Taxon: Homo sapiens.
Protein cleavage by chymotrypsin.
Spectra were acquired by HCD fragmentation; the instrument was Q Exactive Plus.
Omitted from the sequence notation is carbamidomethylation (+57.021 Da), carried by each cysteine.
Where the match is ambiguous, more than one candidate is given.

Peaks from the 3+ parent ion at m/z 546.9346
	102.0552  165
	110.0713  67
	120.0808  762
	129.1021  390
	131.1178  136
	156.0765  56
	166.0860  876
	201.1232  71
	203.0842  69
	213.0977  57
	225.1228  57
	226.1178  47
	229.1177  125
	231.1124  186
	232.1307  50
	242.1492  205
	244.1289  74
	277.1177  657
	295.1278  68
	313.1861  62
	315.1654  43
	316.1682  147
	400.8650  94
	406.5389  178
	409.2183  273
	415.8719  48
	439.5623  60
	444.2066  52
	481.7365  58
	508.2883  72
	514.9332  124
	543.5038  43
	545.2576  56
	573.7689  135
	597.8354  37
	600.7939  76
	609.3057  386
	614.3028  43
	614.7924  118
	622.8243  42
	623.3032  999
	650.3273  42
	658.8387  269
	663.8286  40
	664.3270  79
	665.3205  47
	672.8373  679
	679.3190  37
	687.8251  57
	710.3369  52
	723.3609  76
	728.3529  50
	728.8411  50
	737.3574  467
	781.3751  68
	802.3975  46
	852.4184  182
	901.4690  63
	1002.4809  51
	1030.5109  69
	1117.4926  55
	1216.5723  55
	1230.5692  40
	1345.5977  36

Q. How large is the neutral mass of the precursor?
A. 1637.782 Da, calculated as (m/z − 1.00728) × 3.

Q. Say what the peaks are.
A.
  623.3032 b12++
  166.0860 y1+
  120.0808 F immonium
  672.8373 b13++
  277.1177 y2-H2O+
  737.3574 b14++
  102.0552 E immonium
  573.7689 b11++
  229.1177 internal-VE
  614.7924 b12-NH3++
  664.3270 b13-NH3++
  244.1289 b2+
  201.1232 internal-VE-CO
  295.1278 y2+
  545.2576 b10++
  444.2066 b4+
  728.3529 b14-H2O++
  728.8411 b14-NH3++
  226.1178 b2-H2O+
  614.3028 b12-H2O++
  315.1654 b3+
  663.8286 b13-H2O++

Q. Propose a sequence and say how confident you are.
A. KDAEGKSRGCGVVEF (99%)